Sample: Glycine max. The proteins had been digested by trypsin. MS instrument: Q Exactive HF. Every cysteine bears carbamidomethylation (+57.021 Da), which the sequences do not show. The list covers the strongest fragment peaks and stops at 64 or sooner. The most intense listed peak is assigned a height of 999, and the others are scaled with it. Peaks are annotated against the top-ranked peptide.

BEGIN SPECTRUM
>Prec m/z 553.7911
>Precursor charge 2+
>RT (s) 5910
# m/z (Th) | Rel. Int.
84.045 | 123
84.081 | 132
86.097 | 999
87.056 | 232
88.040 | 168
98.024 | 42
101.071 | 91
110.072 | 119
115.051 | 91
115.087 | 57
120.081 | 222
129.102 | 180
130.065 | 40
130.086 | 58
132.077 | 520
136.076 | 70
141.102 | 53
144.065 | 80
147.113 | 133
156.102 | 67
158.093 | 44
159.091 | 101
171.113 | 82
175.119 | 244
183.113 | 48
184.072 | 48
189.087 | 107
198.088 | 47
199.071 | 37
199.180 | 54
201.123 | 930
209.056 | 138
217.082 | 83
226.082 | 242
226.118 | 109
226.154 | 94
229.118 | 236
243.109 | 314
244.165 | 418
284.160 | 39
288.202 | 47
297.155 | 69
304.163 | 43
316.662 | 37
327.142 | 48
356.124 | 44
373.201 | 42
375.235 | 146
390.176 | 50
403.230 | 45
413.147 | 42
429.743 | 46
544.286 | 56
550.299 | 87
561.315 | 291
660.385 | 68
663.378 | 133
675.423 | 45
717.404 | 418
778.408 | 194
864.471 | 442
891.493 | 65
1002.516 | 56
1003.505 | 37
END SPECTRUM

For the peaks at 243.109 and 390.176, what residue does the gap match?
Gap of 147.067 observed, consistent with residue mass 147.068 for phenylalanine (F).

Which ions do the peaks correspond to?
84.045: imm(Q-NH3), 86.097: imm(L/I), 87.056: a1, 101.071: imm(Q), 120.081: imm(F), 158.093: y1-NH3, 159.091: imm(W), 175.119: y1, 183.113: int SI-H2O, 201.123: int SI, 226.082: b2-NH3, 243.109: b2, 288.202: y2, 304.163: int FGV, 375.235: y3, 390.176: b3, 544.286: y4-NH3, 561.315: y4, 660.385: y5, 717.404: y6, 864.471: y7

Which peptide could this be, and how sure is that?
NQFGVWSIR, high, 99%